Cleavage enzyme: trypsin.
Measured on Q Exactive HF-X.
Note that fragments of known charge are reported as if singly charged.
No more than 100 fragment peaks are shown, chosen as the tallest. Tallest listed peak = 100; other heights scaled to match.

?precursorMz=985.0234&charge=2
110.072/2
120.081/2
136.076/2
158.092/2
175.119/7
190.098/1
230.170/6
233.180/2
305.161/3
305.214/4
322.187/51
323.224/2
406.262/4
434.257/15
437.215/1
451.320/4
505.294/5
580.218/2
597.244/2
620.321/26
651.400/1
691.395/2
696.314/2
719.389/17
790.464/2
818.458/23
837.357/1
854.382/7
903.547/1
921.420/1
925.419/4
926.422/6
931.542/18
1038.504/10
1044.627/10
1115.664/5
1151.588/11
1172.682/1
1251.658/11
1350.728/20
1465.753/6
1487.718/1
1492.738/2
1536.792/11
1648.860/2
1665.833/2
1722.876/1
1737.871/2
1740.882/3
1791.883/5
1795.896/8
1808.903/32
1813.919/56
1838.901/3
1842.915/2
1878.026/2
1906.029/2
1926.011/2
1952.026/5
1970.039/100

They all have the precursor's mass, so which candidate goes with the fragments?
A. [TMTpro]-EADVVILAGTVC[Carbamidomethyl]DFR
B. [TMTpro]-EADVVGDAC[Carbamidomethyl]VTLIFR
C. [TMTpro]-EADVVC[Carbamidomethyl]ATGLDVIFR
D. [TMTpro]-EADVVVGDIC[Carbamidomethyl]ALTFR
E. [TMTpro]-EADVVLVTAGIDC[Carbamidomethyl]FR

[TMTpro]-EADVVILAGTVC[Carbamidomethyl]DFR, labeled A. How many b and y ions does each candidate match? 18 for A, 8 for B, 8 for C, 8 for D and 11 for E.

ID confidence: very strong, 99%
Annotated peaks:
120.081,imm F
158.092,y(1)-NH3
175.119,y(1)
305.161,y(2)-NH3
305.214,tag ion
322.187,y(2)
406.262,a(1)
434.257,b(1)
437.215,y(3)
505.294,b(2)
580.218,y(4)-NH3
597.244,y(4)
620.321,b(3)
691.395,a(4)
696.314,y(5)
719.389,b(4)
790.464,a(5)
818.458,b(5)
837.357,y(7)-NH3
854.382,y(7)
903.547,a(6)
925.419,y(8)
931.542,b(6)
1038.504,y(9)
1044.627,b(7)
1115.664,b(8)
1151.588,y(10)
1172.682,b(9)